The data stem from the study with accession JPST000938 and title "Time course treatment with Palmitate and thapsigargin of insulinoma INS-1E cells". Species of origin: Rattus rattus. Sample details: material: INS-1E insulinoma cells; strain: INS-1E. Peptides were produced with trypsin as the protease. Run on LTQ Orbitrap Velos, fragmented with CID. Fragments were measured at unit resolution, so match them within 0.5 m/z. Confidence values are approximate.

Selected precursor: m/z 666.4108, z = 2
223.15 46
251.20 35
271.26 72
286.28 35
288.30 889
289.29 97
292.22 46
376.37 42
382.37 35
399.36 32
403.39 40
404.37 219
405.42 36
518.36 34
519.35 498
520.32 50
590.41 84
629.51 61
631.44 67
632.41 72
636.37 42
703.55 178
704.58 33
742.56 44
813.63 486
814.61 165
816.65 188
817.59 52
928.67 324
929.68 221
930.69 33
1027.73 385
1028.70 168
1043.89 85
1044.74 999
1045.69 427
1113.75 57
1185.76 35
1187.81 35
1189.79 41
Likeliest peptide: (+304.21)-VDALLIDLR [99%]
Modified residues: an iTRAQ 8-plex tag on the N-terminus | Explained intensity: 75% | Observed mass: 1330.807 Da | Order taken from the database: L8-R9
Assignments:
271.26: y2-NH3
288.30: y2
376.37: a1
403.39: y3
404.37: b1
405.42: b1 M+1
519.35: b2
520.32: b2 M+1
590.41: b3
629.51: y5
703.55: b4
704.58: b4 M+1
742.56: y6
813.63: y7
814.61: y7 M+1
816.65: b5
817.59: b5 M+1
928.67: y8
1044.74: b7
1045.69: b7 M+1